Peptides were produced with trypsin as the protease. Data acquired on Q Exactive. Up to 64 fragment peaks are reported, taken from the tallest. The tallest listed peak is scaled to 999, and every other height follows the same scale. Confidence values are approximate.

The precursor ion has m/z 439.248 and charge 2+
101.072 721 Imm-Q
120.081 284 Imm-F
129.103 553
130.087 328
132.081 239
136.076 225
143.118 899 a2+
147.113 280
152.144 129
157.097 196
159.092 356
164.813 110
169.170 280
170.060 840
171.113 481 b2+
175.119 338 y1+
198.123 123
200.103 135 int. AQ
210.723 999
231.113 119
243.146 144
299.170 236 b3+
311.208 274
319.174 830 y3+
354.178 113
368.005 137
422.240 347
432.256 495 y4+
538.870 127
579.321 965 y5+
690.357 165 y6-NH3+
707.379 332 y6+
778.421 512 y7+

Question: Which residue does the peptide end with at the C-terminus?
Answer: Arginine (R).

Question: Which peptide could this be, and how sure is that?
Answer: VAQFLGSR
Estimated confidence: 99%